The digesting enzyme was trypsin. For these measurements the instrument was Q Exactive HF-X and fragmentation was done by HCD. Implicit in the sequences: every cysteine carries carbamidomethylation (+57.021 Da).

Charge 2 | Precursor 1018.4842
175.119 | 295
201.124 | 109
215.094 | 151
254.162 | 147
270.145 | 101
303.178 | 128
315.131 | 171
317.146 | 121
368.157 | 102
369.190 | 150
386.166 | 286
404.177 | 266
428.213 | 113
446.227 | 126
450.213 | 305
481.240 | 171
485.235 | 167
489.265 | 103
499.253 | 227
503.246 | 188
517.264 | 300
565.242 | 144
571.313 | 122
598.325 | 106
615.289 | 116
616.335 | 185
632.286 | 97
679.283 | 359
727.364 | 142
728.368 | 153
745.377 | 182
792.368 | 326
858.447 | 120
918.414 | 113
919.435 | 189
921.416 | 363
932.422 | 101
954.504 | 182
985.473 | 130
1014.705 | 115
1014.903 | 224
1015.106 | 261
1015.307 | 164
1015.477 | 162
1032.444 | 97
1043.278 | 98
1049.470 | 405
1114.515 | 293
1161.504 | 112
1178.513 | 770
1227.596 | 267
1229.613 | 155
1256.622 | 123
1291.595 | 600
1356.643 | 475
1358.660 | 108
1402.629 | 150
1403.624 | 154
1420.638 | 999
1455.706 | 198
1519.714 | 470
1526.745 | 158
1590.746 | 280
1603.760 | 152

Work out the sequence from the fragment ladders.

The uncharged mass of the precursor at m/z 1018.4842 (2+) is 2034.954 Da.

Series: y; read from: C-terminus; start: water plus a proton (19.018):
y1 175.119: +156.101 = R
y(n) 303.178: +128.059 = a gap consistent with Q, or A + G
y(n) 450.213: +147.035 = M(+15.99)
y(n) 565.242: +115.029 = D
y(n) 679.283: +114.041 = N
y(n) 792.368: +113.085 = L/I
y(n) 921.416: +129.048 = E
y(n) 1049.470: +128.054 = Q
y(n) 1178.513: +129.043 = E
y(n) 1291.595: +113.082 = L/I
y(n) 1420.638: +129.043 = E
y(n) 1519.714: +99.076 = V
y(n) 1590.746: +71.032 = A
From the final y ion to the whole peptide (MH+): 445.22 = residues left unassigned

b ladder from the N-terminus, baseline proton = 1.007:
b2 201.124: +200.117 = a gap consistent with L/I + S, or T + V
b(n) 446.227: +245.103 = a gap consistent with M + N
b(n) 517.264: +71.037 = A
b(n) 616.335: +99.071 = V
b(n) 745.377: +129.042 = E
b(n) 858.447: +113.070 = L/I

Result: {200.117}{245.103}AVELEQELNDM[+15.9949]{128.059}R, incomplete where a mass is shown. Each L may be isoleucine.

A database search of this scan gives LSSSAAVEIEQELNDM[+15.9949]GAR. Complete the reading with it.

LS weighs 200.116, for the gap of 200.117.
SSA weighs 245.101, for the gap of 245.103.
GA weighs 128.059, for the gap of 128.059.
The whole peptide comes to 2034.953 Da, against 2034.954 measured.

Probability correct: 99%
Fragment assignments:
mz,ion
175.12,y1
201.12,b2
270.15,b3-H2O
303.18,y3
317.15,int. SSAA
428.21,b5-H2O
446.23,b5
450.21,y4
485.24,int. QELN
489.27,a6
499.25,b6-H2O
517.26,b6
565.24,y5
598.33,b7-H2O
615.29,y6-CH4SO
616.34,b7
679.28,y6
727.36,b8-H2O
728.37,y7-CH4SO
745.38,b8
792.37,y7
858.45,b9
921.42,y8
985.47,y9-CH4SO
1032.44,y9-NH3
1049.47,y9
1114.52,y10-CH4SO
1178.51,y10
1227.60,y11-CH4SO
1291.60,y11
1356.64,y12-CH4SO
1402.63,y12-H2O
1403.62,y12-NH3
1420.64,y12
1455.71,y13-CH4SO
1519.71,y13
1526.75,y14-CH4SO
1590.75,y14